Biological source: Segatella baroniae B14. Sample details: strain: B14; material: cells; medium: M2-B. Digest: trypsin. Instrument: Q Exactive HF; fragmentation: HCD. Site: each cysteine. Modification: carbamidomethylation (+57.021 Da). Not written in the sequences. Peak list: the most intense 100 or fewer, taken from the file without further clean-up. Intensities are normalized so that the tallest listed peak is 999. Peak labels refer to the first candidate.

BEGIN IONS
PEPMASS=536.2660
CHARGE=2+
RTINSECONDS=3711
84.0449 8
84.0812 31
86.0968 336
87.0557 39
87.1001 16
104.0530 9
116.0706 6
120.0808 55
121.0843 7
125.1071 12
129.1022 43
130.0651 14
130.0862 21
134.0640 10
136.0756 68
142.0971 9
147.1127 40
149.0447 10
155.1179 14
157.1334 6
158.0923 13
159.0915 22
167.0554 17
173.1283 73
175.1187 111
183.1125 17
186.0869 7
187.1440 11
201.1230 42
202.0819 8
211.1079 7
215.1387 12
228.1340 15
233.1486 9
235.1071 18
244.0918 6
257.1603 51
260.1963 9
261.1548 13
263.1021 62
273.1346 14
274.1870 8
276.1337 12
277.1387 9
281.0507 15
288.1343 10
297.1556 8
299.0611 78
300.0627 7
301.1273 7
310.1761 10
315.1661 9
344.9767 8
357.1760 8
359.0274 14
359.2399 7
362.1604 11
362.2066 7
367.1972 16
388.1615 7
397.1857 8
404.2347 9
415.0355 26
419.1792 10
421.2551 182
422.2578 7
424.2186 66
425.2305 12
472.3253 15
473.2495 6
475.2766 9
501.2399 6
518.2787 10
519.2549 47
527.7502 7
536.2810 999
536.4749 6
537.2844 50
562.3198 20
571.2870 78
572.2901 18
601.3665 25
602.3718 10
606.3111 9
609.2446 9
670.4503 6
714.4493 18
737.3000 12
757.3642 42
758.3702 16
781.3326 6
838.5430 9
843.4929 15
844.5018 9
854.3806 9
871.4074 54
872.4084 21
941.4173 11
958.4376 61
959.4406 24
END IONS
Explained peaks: immonium K-NH3 = 84.0812, immonium L/I = 86.0968, immonium N = 87.0557, immonium L/I isotope = 87.1001, immonium F = 120.0808, immonium F isotope = 121.0843, y1-H2O = 129.1022, y1-NH3 = 130.0862, immonium Y = 136.0756, y1 = 147.1127, immonium W = 159.0915, a2 = 173.1283, b2-H2O = 183.1125, b2 = 201.1230, SN internal = 202.0819, NW-CO internal = 273.1346, b3-H2O = 297.1556, NW internal = 301.1273, y2 = 310.1761, b3 = 315.1661, y3 = 367.1972, SNW internal = 388.1615, y4 = 424.2186, a4 = 473.2495, b4 = 501.2399, prec-NH3++ = 527.7502, y5 = 571.2870, y5 isotope = 572.2901, y6 = 757.3642, y6 isotope = 758.3702, y7-NH3 = 854.3806, y7 = 871.4074, y7 isotope = 872.4084, y8-NH3 = 941.4173, y8 = 958.4376, y8 isotope = 959.4406
Possible peptides:
1) LSNWFGGYK | near certain, 99%
Mods: none
Molecular formula: C52H70N12O13
Calculated mass: 1070.5185 Da
Explained intensity: 37%
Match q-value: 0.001
Measured neutral mass: 1070.517 Da